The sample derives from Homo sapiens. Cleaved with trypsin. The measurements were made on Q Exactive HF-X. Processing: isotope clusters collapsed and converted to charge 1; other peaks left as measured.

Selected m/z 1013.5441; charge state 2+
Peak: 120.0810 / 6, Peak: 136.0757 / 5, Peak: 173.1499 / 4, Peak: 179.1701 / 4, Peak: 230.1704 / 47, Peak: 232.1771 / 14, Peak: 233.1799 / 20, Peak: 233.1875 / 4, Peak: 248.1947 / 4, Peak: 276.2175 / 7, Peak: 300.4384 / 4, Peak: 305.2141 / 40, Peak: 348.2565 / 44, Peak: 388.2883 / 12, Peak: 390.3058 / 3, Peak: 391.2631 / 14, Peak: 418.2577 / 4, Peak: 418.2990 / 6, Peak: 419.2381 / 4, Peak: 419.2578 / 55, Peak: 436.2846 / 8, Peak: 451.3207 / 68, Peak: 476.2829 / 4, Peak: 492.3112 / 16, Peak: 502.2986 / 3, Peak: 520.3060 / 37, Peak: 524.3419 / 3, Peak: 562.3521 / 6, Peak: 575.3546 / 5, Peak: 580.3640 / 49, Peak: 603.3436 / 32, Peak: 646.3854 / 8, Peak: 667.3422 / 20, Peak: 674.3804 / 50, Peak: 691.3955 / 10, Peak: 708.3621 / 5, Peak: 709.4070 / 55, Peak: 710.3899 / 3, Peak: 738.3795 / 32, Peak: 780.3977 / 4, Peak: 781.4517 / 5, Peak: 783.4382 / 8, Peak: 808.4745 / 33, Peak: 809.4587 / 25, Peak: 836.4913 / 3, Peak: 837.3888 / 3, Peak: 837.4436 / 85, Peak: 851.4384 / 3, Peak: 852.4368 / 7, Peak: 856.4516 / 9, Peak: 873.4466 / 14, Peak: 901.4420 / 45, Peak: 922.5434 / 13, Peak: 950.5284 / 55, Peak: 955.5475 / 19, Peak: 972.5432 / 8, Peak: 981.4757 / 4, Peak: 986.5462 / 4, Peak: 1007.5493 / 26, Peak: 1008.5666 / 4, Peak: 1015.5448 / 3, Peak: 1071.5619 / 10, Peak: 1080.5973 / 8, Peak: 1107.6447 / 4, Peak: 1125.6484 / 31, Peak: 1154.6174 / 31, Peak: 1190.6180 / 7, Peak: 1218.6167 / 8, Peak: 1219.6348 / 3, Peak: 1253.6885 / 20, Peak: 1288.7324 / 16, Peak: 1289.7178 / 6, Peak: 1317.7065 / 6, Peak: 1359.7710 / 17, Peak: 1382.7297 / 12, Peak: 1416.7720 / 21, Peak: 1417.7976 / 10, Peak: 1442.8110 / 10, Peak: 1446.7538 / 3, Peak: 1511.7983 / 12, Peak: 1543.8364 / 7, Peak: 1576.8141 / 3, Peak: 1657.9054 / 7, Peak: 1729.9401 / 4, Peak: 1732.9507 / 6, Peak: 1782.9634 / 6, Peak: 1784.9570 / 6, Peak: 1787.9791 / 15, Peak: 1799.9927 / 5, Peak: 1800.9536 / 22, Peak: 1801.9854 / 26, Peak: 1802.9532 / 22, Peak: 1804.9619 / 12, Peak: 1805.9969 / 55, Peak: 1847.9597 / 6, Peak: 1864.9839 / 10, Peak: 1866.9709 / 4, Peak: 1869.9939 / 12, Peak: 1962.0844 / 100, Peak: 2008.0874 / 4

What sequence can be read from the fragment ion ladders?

Precursor m/z = 1013.5441, charge = 2+, neutral mass = 2025.074 Da.

From a start of water plus a proton (19.018), the y ions read from the C-terminal end:
y1 451.3207: +432.3029 = K(+304.21)
y2 580.3640: +129.0433 = E
y3 709.4070: +129.0430 = E
y4 808.4745: +99.0675 = V
y5 955.5475: +147.0730 = F
y7 1125.6484: +170.1009 = a mass that would fit A + V, or G + L/I
Subtract the last y ion from the whole peptide (MH+): 900.43 = an unread stretch

b ladder as read from the N-terminus, with a proton (1.007) as the base:
b1 419.2578: +418.2505 = N with the terminal +304.21
b2 520.3060: +101.0482 = T
b3 667.3422: +147.0362 = M(+15.99)
b4 738.3795: +71.0373 = A
b5 901.4420: +163.0625 = Y
b ion 1218.6167: +317.1747 = an unread stretch

What the steps support is (+304.21)-NTM(+15.99)AY[gap 170.1009]FVEEK(+304.21); they leave the rest open.

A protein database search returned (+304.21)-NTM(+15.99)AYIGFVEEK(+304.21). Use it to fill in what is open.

IG accounts for the 170.1009 gap (calc. 170.106).
Calculated mass 2025.074 Da; observed 2025.074 Da.

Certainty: near certain, 99%
Ions assigned: [(451.32, "y1"), (580.36, "y2"), (709.41, "y3"), (808.47, "y4"), (955.55, "y5"), (1125.65, "y7"), (419.26, "b1"), (520.31, "b2"), (667.34, "b3"), (738.38, "b4"), (901.44, "b5"), (1218.62, "b8"), (562.35, "y2-H2O"), (691.40, "y3-H2O"), (1107.64, "y7-H2O"), (1543.84, "y11-CH4SO"), (502.30, "b2-H2O"), (603.34, "b3-CH4SO"), (674.38, "b4-CH4SO"), (837.44, "b5-CH4SO"), (950.53, "b6-CH4SO"), (1007.55, "b7-CH4SO"), (1154.62, "b8-CH4SO"), (1253.69, "b9-CH4SO"), (1382.73, "b10-CH4SO"), (391.26, "a1"), (492.31, "a2"), (873.45, "a5"), (1190.62, "a8"), (120.08, "imm F"), (136.08, "imm Y"), (305.21, "whole tag")]